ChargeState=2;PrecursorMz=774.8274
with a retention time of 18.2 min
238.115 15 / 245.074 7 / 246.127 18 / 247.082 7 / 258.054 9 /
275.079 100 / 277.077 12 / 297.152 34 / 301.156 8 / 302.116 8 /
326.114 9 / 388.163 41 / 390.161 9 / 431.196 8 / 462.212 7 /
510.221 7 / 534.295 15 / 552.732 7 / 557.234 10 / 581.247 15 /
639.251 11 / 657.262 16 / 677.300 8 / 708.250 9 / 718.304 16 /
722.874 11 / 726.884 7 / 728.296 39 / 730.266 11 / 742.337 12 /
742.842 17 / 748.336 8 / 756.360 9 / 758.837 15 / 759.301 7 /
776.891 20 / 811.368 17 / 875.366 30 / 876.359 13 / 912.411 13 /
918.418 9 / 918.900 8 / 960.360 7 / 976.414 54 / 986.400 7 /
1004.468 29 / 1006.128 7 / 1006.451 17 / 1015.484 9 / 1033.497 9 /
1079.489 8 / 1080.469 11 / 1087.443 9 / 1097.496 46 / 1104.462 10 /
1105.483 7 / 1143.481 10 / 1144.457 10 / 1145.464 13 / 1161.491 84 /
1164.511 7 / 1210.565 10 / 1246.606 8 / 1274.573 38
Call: NC(cam)IGQTFAM(ox)SEM(ox)K
ID confidence: 0.99
PTMs: carbamidomethylation on C2, oxidation on M9 and oxidation on M12
Molecular formula: C62H101N17O23S3
Mass error: -1.0 ppm
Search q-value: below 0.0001
Precursor neutral mass: 1547.640 Da
Order not fixed by the main ion series: N1-C2, S10-K13
Matched peaks:
a_2 247.082
b_2-NH3 258.054
b_2 275.079
b_3 388.163
y_4 510.221
y_9^2 552.732
y_10^2 581.247
y_5-H2O 639.251
y_5 657.262
y_6 728.296
y_7-CH4SO 811.368
y_7 875.366
y_8-CH4SO 912.411
y_8 976.414
y_9-NH3 1087.443
y_10-CH4SO 1097.496
y_9 1104.462
y_10-H2O 1143.481
y_10-NH3 1144.457
y_10-NH3 M+1 1145.464
y_10 1161.491
y_11 1274.573

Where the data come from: Taxonomy: Mus musculus. Cleavage enzyme: trypsin. The measurements were made on timsTOF Pro 2.